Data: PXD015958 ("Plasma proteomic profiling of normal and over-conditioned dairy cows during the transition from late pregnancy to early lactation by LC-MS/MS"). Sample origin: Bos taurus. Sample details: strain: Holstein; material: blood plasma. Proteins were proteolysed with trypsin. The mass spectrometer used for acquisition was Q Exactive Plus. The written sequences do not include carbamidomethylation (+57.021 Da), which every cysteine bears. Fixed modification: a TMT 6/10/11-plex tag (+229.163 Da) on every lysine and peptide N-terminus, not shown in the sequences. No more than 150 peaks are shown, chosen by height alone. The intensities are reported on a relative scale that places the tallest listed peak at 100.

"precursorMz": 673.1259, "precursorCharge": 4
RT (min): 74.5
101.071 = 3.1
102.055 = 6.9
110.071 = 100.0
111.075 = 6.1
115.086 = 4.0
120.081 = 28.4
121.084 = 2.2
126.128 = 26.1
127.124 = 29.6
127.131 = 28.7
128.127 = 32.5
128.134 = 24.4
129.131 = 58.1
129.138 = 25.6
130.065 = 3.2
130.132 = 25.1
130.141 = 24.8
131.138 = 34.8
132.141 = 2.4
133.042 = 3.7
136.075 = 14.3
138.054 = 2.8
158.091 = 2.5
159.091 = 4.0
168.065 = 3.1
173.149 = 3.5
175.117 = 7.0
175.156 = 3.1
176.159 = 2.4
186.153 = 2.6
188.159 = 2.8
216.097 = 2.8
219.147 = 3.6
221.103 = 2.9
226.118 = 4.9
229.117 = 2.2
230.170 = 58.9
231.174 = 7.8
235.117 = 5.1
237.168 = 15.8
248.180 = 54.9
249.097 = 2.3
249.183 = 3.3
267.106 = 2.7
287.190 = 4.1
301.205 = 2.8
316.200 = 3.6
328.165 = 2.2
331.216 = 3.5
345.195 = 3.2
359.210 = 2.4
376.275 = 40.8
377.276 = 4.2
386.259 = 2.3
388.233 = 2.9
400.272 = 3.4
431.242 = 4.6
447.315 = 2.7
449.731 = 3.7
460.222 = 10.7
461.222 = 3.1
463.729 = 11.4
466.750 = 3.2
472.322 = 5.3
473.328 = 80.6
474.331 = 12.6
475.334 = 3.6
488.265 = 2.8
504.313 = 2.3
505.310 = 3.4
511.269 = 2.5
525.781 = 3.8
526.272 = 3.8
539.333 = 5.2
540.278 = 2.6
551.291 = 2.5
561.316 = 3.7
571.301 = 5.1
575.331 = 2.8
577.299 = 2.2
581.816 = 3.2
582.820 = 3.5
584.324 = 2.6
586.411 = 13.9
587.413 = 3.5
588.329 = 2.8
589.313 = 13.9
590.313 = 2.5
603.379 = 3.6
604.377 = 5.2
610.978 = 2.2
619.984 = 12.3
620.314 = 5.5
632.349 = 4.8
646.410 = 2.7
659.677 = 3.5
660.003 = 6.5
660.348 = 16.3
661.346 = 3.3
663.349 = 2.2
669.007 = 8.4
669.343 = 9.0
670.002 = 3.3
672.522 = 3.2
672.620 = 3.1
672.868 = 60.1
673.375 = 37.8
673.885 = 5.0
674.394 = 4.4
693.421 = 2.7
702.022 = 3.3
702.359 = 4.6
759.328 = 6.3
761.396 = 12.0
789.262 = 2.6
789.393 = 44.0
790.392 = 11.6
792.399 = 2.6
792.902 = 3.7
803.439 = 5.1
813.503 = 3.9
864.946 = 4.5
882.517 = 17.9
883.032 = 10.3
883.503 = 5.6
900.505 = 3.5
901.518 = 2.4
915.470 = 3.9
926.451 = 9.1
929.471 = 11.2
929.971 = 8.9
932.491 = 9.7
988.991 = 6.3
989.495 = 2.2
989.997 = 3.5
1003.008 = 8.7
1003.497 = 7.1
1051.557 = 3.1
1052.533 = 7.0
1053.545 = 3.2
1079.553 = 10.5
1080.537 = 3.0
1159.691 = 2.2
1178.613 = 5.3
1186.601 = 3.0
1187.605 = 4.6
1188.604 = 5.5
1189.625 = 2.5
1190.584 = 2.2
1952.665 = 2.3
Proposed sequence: GNKNVVCRNGEW[+15.9949]SQLPK
P(correct): 35%
Close rivals: something unlisted (confidence 65%)
Peak annotations: y1 = 376.275 | y2 = 473.328 | y2^2 = 237.168 | y3 = 586.411 | y8 = 1189.625 | b1 = 287.190 | b14^2 = 1052.533 | b14^3 = 702.022 | imm(Q) = 101.071 | imm(E) = 102.055 | imm(C(cam)) = 133.042 | imm(W) = 159.091 | whole tag = 230.170 | reporter ion = 126.128 | reporter ion = 127.124 | reporter ion = 127.131 | reporter ion = 128.127 | reporter ion = 128.134 | reporter ion = 129.131 | reporter ion = 129.138 | reporter ion = 130.132 | reporter ion = 130.141 | reporter ion = 131.138 | reporter ion+i = 132.141 | whole tag+i = 231.174 | y1+i = 377.276 | y2+i = 474.331 | y2+2i = 475.334 | y3+i = 587.413 | b14^3+i = 702.359